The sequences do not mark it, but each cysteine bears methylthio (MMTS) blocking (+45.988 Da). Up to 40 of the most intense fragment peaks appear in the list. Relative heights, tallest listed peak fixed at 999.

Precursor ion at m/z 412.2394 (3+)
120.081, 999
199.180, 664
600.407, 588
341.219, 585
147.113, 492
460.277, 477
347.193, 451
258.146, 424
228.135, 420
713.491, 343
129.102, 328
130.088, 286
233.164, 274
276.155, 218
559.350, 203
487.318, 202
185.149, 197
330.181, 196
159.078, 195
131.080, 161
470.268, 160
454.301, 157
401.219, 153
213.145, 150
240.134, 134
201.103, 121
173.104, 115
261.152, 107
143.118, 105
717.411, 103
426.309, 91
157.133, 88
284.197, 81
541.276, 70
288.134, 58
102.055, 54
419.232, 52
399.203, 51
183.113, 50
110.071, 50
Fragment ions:
147.113: y(1) +K
276.155: y(2) +E
347.193: y(3) +A
460.277: y(4) +L
559.350: y(5) +V
717.411: y(7) +SA
419.232: b(4)
129.102: y(1)-H2O
130.088: y(1)-NH3
258.146: y(2)-H2O
330.181: b(3)-H2O
401.219: b(4)-H2O
233.164: a(2)
131.080: internal-SA-CO
159.078: internal-SA
284.197: internal-AVL
102.055: Imm-E
120.081: Imm-F
Best hit: FLSAVSAVLAEK
Match confidence: 99%
Next best: -
Modified residues: none | Molecular formula: C57H95N13O17 | Share of listed intensity explained: 53% | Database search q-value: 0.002 | From protein: Hemoglobin subunit alpha-D (HBAD, P02001) | Location: 128-139 | Order taken from the database: F1-A4, S6-A7

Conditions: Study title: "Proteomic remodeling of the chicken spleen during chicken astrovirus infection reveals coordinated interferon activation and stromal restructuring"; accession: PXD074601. This sample is of Gallus gallus origin. Experimental condition: strain: specific-pathogen-free White Leghorn; material: spleen; time: 4 days post-infection. The peptides come from proteins digested with trypsin. MS instrument: Q Exactive.